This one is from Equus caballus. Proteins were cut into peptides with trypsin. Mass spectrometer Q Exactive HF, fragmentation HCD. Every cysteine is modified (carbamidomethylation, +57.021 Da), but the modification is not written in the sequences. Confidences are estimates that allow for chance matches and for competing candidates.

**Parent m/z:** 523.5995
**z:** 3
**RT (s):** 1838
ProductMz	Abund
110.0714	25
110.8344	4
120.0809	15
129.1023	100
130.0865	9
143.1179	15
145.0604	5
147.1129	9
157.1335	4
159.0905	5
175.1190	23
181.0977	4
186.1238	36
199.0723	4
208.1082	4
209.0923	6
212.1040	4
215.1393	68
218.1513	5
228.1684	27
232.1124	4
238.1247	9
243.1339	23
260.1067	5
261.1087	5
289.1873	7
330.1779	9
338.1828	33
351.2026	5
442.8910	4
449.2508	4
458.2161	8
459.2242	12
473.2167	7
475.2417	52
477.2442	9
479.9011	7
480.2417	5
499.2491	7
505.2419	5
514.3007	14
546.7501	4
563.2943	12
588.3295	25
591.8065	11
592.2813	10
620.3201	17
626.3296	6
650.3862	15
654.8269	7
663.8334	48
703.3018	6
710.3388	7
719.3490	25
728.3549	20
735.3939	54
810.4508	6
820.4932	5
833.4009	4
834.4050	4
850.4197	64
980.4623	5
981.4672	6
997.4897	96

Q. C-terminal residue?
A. Arginine, i.e. R.

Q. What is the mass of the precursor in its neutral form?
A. 1567.777 Da, where the mass equals 3 times (m/z − 1.00728).

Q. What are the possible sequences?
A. IESGGKFDFLHYR, 99%

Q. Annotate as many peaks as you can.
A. 110.07 is H immonium | 120.08 is F immonium | 145.06 is internal-SG | 175.12 is y1 | 186.12 is internal-GK | 215.14 is a2 | 238.12 is y3(2+) | 243.13 is b2 | 330.18 is internal-SGGK | 338.18 is y2 | 442.89 is y11(3+) | 458.22 is y3-NH3 | 475.24 is y3 | 499.25 is y7(2+) | 563.29 is y8(2+) | 588.33 is y4 | 591.81 is y9(2+) | 620.32 is y10(2+) | 654.83 is y11-H2O(2+) | 663.83 is y11(2+) | 719.35 is y12-H2O(2+) | 728.35 is y12(2+) | 735.39 is y5 | 833.40 is y6-NH3 | 834.41 is b8 | 850.42 is y6 | 980.46 is y7-NH3 | 981.47 is b9 | 997.49 is y7